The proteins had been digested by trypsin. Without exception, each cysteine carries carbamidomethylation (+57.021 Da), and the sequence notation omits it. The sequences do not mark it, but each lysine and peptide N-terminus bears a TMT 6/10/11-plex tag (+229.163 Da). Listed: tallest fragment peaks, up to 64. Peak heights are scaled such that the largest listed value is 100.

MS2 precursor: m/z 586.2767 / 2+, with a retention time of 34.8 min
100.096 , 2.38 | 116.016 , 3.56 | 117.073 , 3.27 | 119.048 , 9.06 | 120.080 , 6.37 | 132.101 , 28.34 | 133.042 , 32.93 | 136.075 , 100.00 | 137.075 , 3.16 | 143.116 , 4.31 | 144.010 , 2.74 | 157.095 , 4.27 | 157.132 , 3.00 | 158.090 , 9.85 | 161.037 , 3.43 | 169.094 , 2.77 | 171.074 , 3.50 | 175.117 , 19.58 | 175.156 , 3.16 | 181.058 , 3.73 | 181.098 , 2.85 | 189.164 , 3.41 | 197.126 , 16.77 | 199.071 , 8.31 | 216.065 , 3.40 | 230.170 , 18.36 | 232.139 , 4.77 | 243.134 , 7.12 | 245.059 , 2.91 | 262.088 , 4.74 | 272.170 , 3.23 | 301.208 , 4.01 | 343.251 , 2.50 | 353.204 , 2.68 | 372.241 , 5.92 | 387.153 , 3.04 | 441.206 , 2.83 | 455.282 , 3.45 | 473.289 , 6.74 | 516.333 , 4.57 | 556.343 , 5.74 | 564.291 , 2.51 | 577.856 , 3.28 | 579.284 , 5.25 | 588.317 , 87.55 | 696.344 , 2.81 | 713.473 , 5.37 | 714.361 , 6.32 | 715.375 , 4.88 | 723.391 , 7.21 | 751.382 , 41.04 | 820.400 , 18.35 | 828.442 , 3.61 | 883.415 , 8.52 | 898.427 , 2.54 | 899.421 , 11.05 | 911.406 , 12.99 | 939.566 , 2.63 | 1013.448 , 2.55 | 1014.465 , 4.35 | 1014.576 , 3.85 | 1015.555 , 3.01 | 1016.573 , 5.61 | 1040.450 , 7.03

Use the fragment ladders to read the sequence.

A precursor at m/z 586.2767 with charge 2+ means a neutral mass of 1170.539 Da.

Starting from a proton (1.007), the b series reads from the N-terminus:
b1 301.208: +300.201 = A with the terminal +229.16
b2 372.241: +71.033 = A
b3 473.289: +101.048 = T
b4 588.317: +115.028 = D
b5 751.382: +163.065 = Y
b6 911.406: +160.024 = C(+57.02)
b7 1040.450: +129.044 = E
Delta (MH+ - H2O - last b): 113.09 = L/I

The peptide AATDYCEL is the match, with a theoretical mass of 1170.543 Da. The mass differences alone cannot distinguish L from I.

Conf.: confident, 99%
Matched peaks:
mz,ion
132.101,y1
301.208,b1
372.241,b2
473.289,b3
588.317,b4
751.382,b5
911.406,b6
1040.450,b7
243.134,y2-18
455.282,b3-18
883.415,a6
133.042,immonium C(cam)
136.075,immonium Y
230.170,whole tag